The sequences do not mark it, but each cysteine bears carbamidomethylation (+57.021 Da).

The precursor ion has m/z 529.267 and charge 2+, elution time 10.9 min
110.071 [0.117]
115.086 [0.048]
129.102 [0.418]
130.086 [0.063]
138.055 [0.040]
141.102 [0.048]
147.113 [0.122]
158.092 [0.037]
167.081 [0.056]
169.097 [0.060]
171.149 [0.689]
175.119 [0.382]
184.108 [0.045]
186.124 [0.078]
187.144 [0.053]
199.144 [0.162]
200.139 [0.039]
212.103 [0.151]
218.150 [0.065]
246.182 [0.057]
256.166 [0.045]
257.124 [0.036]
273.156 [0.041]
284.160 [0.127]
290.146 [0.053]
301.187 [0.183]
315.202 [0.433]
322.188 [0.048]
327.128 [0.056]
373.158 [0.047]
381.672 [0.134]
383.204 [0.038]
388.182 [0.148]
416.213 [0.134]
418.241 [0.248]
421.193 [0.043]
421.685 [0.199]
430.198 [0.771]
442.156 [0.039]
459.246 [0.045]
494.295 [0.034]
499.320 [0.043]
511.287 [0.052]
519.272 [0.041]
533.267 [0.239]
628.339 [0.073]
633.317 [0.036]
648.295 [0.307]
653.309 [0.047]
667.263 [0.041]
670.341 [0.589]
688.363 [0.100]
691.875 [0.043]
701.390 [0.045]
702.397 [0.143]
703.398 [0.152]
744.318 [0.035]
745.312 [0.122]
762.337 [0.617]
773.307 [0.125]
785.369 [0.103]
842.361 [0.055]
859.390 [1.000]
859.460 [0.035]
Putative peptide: VVPNN[Deamidated]DKDR [0.99]
Monoisotopic mass: 1056.5200 Da
Bond coverage: 7 of 8
Neutral mass: 1056.519 Da
Order taken from the database: none
Peak labels:
y1-NH3: 158.092
a2: 171.149
y1: 175.119
int(PN-CO): 184.108
b2: 199.144
int(PN): 212.103
y2: 290.146
int(PNN[Deamidated]): 327.128
y6-NH3++: 373.158
y6++: 381.672
y3: 418.241
y7-H2O++: 421.193
y7-NH3++: 421.685
y7++: 430.198
int(PNN[Deamidated]D): 442.156
y4: 533.267
y5: 648.295
y6-NH3: 745.312
y6: 762.337
y7-NH3: 842.361
y7: 859.390

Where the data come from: Biological source: Homo sapiens. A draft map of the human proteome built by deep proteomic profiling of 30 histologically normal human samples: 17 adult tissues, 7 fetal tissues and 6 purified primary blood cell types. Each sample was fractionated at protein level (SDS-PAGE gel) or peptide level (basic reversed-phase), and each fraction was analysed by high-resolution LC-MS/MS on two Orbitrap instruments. Sample conditions: clinical group: histologically normal; time: adult; material: prostate; extract: basic reversed-phase peptide fractionation; method: basic reversed-phase fractionation, LTQ Orbitrap Elite; fraction: 13. Cleaved with trypsin. Fragmented using HCD.